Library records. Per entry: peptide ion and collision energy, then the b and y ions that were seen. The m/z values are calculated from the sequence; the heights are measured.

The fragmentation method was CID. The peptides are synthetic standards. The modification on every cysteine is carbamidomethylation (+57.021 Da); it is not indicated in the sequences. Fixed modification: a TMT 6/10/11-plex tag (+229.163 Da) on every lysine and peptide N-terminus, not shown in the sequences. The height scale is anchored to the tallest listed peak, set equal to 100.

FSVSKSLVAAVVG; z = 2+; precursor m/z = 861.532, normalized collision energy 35
• 604.376:5 [b7++]
• 653.910:18 [b8++]
• 673.416:1 [y12++]
• 689.429:23 [b9++]
• 724.948:78 [b10++]
• 774.482:100 [b11++]
• 824.016:33 [b12++]

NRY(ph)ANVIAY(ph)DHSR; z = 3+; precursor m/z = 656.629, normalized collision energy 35
• 250.661:2 [b2++]
• 262.151:5 [y2+]
• 344.213:2 [b1+]
• 372.176:2 [b3++]
• 379.137:1 [y5++]
• 399.210:45 [y3+]
• 407.694:3 [b4++]
• 414.655:4 [y6++]
• 464.716:30 [b5++]
• 471.197:6 [y7++]
• 500.314:42 [b2+]
• 514.237:100 [y4+]
• 520.732:2 [y8++]
• 570.792:44 [b7++]
• 577.753:2 [y9++]
• 606.310:23 [b8++]
• 613.272:5 [y10++]
• 727.825:5 [b9++]
• 743.344:1 [b3+]
• 757.266:16 [y5+]
• 785.339:79 [b10++]
• 812.837:1 [y12++]
• 814.381:4 [b4+]
• 828.304:49 [y6+]
• 853.868:7 [b11++]
• 897.384:8 [b12++]
• 928.424:8 [b5+]
• 941.388:29 [y7+]
• 1027.492:14 [b6+]
• 1040.456:4 [y8+]
• 1140.576:4 [b7+]
• 1154.499:2 [y9+]

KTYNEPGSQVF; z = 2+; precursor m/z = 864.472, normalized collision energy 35
• 547.816:29 [b5++]
• 587.428:10 [b1+]
• 596.342:7 [b6++]
• 624.853:8 [b7++]
• 634.320:33 [y6+]
• 668.369:16 [b8++]
• 688.476:3 [b2+]
• 732.398:100 [b9++]
• 763.362:2 [y7+]
• 781.933:76 [b10++]
• 851.539:4 [b3+]
• 965.582:15 [b4+]
• 1094.625:75 [b5+]
• 1141.516:1 [y10+]
• 1248.699:3 [b7+]
• 1335.731:5 [b8+]
• 1463.789:2 [b9+]

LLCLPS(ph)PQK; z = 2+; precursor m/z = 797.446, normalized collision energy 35
• 343.254:8 [b1+]
• 376.276:16 [y1+]
• 384.696:1 [y4++]
• 433.223:1 [y5++]
• 456.338:11 [b2+]
• 489.765:3 [y6++]
• 504.334:1 [y2+]
• 569.780:1 [y7++]
• 601.387:100 [y3+]
• 616.369:14 [b3+]
• 626.322:1 [y8++]
• 729.453:56 [b4+]
• 768.385:26 [y4+]
• 826.506:1 [b5+]
• 865.438:18 [y5+]
• 978.522:3 [y6+]
• 993.504:2 [b6+]
• 1138.553:2 [y7+]
• 1218.615:5 [b8+]
• 1251.637:2 [y8+]

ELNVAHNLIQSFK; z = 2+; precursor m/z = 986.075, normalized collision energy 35
• 359.213:19 [b1+]
• 376.276:39 [y1+]
• 447.256:2 [b6++]
• 472.297:19 [b2+]
• 504.277:11 [b7++]
• 523.344:12 [y2+]
• 560.819:18 [b8++]
• 586.340:81 [b3+]
• 610.376:40 [y3+]
• 643.875:2 [y9++]
• 685.408:65 [b4+]
• 693.409:4 [y10++]
• 724.907:4 [b11++]
• 738.435:41 [y4+]
• 750.430:6 [y11++]
• 756.445:68 [b5+]
• 798.441:4 [b12++]
• 851.519:35 [y5+]
• 893.504:48 [b6+]
• 964.603:100 [y6+]
• 1007.547:31 [b7+]
• 1078.646:54 [y7+]
• 1120.631:42 [b8+]
• 1215.705:55 [y8+]
• 1233.715:28 [b9+]
• 1286.742:80 [y9+]
• 1361.774:16 [b10+]
• 1385.810:11 [y10+]
• 1448.806:2 [b11+]
• 1499.853:16 [y11+]
• 1595.874:8 [b12+]
• 1612.937:5 [y12+]

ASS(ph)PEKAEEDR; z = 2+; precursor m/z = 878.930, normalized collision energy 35
• 290.146:3 [y2+]
• 301.207:6 [b1+]
• 388.239:7 [b2+]
• 419.188:6 [y3+]
• 548.231:12 [y4+]
• 553.288:4 [y7++]
• 555.238:13 [b3+]
• 601.814:9 [y8++]
• 605.318:5 [b7++]
• 619.268:20 [y5+]
• 652.290:11 [b4+]
• 669.839:8 [b8++]
• 685.314:10 [y9++]
• 728.830:9 [y10++]
• 734.360:15 [b9++]
• 781.333:100 [b5+]
• 791.874:11 [b10++]
• 976.526:22 [y6+]
• 1105.569:3 [y7+]
• 1138.591:14 [b6+]
• 1202.621:64 [y8+]
• 1209.628:4 [b7+]
• 1338.671:6 [b8+]
• 1369.620:7 [y9+]
• 1456.652:2 [y10+]
• 1467.713:8 [b9+]
• 1582.740:33 [b10+]